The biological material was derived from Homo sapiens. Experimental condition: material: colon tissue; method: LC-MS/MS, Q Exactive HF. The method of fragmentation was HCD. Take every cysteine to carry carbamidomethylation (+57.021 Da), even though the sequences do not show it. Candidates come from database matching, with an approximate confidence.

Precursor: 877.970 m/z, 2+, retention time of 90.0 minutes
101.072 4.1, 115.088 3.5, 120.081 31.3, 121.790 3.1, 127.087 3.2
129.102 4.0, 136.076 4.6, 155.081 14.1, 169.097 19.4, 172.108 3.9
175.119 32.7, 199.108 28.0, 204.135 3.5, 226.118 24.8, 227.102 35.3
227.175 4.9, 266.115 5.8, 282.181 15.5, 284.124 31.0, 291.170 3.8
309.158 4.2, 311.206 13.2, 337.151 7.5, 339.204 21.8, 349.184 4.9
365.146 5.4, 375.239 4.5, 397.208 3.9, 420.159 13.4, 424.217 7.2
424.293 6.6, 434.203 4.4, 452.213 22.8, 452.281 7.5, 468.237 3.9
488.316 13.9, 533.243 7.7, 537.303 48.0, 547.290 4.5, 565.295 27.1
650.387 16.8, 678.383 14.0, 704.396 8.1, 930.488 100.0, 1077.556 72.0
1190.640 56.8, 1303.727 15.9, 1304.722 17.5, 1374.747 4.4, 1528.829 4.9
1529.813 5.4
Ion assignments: 175.119 is y1; 375.239 is y3; 488.316 is y4; 704.396 is y6; 930.488 is y8; 1077.556 is y9; 1190.640 is y10; 1303.727 is y11; 1374.747 is y12; 1528.829 is y14; 227.102 is b2; 284.124 is b3; 452.213 is b5; 565.295 is b6; 678.383 is b7; 266.115 is b3-H2O; 434.203 is b5-H2O; 547.290 is b6-H2O; 199.108 is a2; 424.217 is a5; 537.303 is a6; 650.387 is a7; 127.087 is int(GP-CO); 155.081 is int(GP); 169.097 is int(PA); 226.118 is int(GPA); 227.175 is int(LL); 282.181 is int(PAL); 339.204 is int(GPAL); 120.081 is imm F; 1304.722 is y11 isotope
Match: PEGPALLFPESELSIR
Estimated probability: 0.99
Organism: Homo sapiens | Residues the ladder does not order: P1-E2, P9-E10, S11-E12, S14-I15